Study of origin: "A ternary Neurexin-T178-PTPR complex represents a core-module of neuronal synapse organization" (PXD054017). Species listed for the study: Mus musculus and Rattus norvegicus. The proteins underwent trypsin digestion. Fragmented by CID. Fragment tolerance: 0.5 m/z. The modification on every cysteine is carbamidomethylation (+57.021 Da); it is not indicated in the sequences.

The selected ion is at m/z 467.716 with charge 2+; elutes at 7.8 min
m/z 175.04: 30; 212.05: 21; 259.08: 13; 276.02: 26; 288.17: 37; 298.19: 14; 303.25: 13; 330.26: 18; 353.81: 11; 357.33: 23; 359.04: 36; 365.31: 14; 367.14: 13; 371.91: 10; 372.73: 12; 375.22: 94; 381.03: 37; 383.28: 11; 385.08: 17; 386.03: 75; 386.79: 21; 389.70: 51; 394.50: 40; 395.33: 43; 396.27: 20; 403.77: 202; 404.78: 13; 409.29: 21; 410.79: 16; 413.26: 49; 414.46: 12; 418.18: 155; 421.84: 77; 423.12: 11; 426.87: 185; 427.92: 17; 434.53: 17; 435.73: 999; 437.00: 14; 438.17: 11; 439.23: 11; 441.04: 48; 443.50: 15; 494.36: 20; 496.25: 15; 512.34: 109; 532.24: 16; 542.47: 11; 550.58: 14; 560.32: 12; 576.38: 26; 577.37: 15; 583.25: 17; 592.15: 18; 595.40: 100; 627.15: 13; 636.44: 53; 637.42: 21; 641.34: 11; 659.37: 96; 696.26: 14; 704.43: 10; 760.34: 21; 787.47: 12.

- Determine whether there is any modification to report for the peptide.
  Yes, oxidation on M1 and oxidation on M3.

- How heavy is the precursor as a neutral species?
  Subtract 1.00728 from the m/z and multiply the result by 2: 933.417 Da.

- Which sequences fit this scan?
  M[+15.9949]QM[+15.9949]HSLR [99%]

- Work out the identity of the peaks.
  [(175.04, "y1"), (276.02, "b2"), (288.17, "y2"), (357.33, "y3-H2O"), (375.22, "y3"), (512.34, "y4"), (659.37, "y5"), (760.34, "b6")]

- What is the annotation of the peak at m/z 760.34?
  m/z 760.34 corresponds to b6, i.e. the first 6 residues (MQMHSL), charge 1+.

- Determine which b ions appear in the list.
  b2 and b6.

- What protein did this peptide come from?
  Carbonic anhydrase-related protein 10 (Ca10, P61215, Mus musculus), residues 262 to 268; the same sequence is also encoded elsewhere (other genes: 2).

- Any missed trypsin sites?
  Count: 0.